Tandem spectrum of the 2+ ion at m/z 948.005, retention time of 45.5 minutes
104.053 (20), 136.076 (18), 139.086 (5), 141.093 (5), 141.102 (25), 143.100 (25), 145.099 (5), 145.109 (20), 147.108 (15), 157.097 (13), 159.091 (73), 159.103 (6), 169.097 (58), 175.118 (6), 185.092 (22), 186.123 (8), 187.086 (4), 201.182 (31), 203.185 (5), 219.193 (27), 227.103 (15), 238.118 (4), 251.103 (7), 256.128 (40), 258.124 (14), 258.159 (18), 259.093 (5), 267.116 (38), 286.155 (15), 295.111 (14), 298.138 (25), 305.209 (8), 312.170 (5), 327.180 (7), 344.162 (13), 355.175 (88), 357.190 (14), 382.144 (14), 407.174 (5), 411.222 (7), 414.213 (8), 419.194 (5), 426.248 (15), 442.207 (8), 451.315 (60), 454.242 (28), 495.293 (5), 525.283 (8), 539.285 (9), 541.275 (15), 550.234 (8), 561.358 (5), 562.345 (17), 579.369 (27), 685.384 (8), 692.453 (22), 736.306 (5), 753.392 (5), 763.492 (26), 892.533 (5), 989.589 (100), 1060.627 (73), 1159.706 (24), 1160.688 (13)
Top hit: MYAP[Oxidation]AWVAPEALQK[iTRAQ8plex]
How sure: more likely than not
Other possibilities: M[Oxidation]YAPAWVAPEALQK[iTRAQ8plex] (less likely); MYAPAW[Oxidation]VAPEALQK[iTRAQ8plex] (less likely)
Positional isomers that this scan does not fully resolve.
Neutral mass: 1893.995 Da
What each peak is (best match): [(104.053, "imm. M"), (136.076, "imm. Y"), (141.102, "internal-AP-CO"), (157.097, "internal-AP[Oxidation]-CO"), (159.091, "imm. W"), (169.097, "internal-AP"), (185.092, "internal-AP[Oxidation]"), (227.103, "internal-PE"), (256.128, "internal-AP[Oxidation]A"), (258.124, "internal-AW"), (258.159, "internal-WV-CO"), (267.116, "a2"), (286.155, "internal-WV"), (295.111, "b2"), (298.138, "internal-APE"), (305.209, "intact tag"), (357.190, "internal-AWV"), (411.222, "internal-PEAL"), (442.207, "internal-AP[Oxidation]AW"), (451.315, "y1"), (454.242, "internal-WVAP"), (541.275, "internal-P[Oxidation]AWVA"), (550.234, "b5"), (562.345, "y2-NH3"), (579.369, "y2"), (692.453, "y3"), (736.306, "b6"), (763.492, "y4"), (892.533, "y5"), (989.589, "y6"), (1060.627, "y7"), (1159.706, "y8")]

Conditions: Proteolysis was carried out with trypsin. Instrument of acquisition: Q Exactive.